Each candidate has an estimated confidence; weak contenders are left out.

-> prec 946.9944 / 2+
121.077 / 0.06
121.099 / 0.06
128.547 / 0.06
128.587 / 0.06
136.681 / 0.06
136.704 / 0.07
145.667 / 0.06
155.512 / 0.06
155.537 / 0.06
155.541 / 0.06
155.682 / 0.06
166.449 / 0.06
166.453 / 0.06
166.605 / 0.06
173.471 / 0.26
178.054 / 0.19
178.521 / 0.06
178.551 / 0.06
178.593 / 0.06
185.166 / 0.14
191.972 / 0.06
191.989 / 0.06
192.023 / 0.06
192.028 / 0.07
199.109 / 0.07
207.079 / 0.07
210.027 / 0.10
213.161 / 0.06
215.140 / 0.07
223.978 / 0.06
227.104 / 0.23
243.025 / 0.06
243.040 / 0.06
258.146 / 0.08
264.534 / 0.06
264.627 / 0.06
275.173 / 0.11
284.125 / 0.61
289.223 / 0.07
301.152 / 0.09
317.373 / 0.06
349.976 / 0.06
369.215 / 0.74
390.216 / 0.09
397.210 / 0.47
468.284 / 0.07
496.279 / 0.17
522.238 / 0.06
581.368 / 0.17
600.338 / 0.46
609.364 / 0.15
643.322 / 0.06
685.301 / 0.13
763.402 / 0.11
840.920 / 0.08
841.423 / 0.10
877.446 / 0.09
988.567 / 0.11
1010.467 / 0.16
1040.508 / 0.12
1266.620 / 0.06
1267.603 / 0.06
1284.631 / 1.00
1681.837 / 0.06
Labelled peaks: 275.173 y2 +QK | 600.338 y5 +PLD | 763.402 y6 +Y | 877.446 y7 +N | 1040.508 y8 +Y | 1284.631 y10 +PF | 840.920 y14^2+ | 213.161 b2 +VL | 496.279 b5 +PEG | 609.364 b6 +I | 258.146 y2-NH3 | 1266.620 y10-H2O | 1267.603 y10-NH3 | 185.166 a2 | 468.284 a5 | 581.368 a6 | 284.125 int PEG | 397.210 int LPEG | 522.238 int PFYN | 685.301 int PFYNY | 841.423 y14^2+ isotope
Proposed sequence: VLPEGIPFYNYPLDQK
Match confidence: high, 99%
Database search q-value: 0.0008
Source protein: DNA-directed RNA polymerase subunit beta' (rpoC, Q1Q127)
Position in protein: 581-596
Protein's organism: Kuenenia stuttgartiensis

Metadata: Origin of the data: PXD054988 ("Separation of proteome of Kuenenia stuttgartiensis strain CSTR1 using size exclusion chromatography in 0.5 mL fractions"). Sampled organism(s): Candidatus Kuenenia stuttgartensis. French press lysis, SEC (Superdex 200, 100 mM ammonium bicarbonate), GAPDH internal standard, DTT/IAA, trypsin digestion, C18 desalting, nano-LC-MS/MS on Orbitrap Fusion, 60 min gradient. Sample conditions: run type: fraction series; strain: CSTR1; material: cell extract; extract: size exclusion fraction F3 (0.5 mL); fraction: F3. Proteolytic enzyme: trypsin. Instrument = Orbitrap Fusion; fragmentation = HCD.